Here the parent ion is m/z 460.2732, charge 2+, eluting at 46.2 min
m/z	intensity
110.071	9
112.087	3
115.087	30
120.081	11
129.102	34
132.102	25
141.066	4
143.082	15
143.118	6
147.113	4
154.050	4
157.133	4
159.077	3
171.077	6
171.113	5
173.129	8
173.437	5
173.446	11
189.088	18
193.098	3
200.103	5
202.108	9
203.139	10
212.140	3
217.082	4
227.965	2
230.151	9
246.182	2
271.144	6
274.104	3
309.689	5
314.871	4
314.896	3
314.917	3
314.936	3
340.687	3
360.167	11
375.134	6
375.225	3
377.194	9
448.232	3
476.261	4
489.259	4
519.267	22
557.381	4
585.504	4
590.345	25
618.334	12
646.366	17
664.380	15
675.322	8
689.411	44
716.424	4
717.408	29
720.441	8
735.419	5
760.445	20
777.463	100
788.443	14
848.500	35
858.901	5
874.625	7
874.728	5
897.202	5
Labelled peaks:
132.102: y1
203.139: y2
557.381: y5
720.441: y6
777.463: y7
848.500: y8
143.082: b2
200.103: b3
519.267: b5
618.334: b6
717.408: b7
788.443: b8
115.087: a2
590.345: a6
689.411: a7
760.445: a8
143.118: internal VA-CO
171.113: internal VA
377.194: internal GYR
448.232: internal AGYR
476.261: internal GYRV
112.087: immonium R-NH3
Assignment: AAGYRVVAL
Conf.: almost certain
Runners-up: n/a
Mods: none | Molecular formula: C42H70N12O11 | Mass error: +3.4 ppm | Explained intensity: 60% | Bonds covered: 8 of 8 | Protein: Polyamine-transporting ATPase 13A2 (ATP13A2, Q9NQ11) | Location: 682-690

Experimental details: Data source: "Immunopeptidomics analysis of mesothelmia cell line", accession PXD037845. Source organism: Homo sapiens. Data were acquired on peptides that had not been treated with a protease. The measurements were made on Orbitrap Fusion.